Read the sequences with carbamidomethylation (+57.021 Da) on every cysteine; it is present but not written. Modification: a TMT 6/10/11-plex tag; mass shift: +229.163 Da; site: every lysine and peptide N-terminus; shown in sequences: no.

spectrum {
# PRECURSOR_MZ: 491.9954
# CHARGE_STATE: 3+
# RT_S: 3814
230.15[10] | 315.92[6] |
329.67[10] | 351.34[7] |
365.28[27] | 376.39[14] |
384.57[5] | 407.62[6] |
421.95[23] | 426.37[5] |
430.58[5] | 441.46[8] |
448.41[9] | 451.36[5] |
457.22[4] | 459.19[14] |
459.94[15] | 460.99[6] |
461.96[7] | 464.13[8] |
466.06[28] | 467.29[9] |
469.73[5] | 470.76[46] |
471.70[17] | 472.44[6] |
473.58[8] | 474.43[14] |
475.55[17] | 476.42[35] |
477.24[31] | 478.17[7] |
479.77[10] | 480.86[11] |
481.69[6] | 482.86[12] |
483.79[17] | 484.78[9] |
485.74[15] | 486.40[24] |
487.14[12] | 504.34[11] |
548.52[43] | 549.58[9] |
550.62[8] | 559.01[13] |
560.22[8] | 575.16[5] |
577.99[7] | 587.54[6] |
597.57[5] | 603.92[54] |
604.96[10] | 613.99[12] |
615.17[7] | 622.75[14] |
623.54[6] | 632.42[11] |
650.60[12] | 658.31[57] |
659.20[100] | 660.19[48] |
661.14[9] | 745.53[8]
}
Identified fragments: y1 (376.39), b4²⁺ (421.95), b5²⁺ (485.74), y2 (504.34), b1 (587.54), y3 (632.42), b2 (658.31), y4 (745.53)
Candidates, best first:
1) KAALQQK | very high
Matched intensity: 15% | Cleavages seen: 6 of 6 | Protein's organism: Homo sapiens

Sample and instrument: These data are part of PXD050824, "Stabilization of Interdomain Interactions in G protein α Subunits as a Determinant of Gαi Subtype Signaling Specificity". The sample was sourced from Homo sapiens. Peptides were produced with trypsin as the protease. Run on Orbitrap Fusion, fragmented with CID. Fragment masses are of low resolution, good to about 0.5 m/z.